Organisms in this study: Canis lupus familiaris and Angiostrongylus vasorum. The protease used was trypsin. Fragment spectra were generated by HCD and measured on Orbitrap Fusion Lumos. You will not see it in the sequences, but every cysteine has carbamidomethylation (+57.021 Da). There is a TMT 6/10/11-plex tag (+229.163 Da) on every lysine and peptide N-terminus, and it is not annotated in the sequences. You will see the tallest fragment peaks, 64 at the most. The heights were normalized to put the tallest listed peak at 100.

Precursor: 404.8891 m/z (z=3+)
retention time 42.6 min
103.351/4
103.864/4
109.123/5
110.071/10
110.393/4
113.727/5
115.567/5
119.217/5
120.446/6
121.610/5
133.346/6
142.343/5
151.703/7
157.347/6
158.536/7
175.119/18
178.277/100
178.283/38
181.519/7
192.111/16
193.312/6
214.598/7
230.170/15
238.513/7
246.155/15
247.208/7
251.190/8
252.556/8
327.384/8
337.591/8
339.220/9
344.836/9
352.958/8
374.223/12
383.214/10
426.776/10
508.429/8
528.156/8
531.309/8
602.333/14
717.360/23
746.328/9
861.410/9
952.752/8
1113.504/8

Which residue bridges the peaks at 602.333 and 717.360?
Here the gap is 115.027, a match for aspartate (D) with its residue mass of 115.027.

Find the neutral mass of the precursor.
The calculation (m/z − 1.00728) × 3 returns 1211.645 Da.

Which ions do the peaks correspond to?
110.07 [imm. H], 175.12 [y1], 192.11 [y3++], 230.17 [cleaved tag], 246.16 [y2], 374.22 [b2], 383.21 [y3], 602.33 [b4], 717.36 [b5]

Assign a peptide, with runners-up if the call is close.
GSLDDLHAR
Conf.: firm, 99%

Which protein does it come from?
Fibrinogen A-alpha-chain (Q28243, Canis lupus), residues 357 to 365; the same sequence is also encoded elsewhere (other genes: 1).

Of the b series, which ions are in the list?
b2, b4 and b5.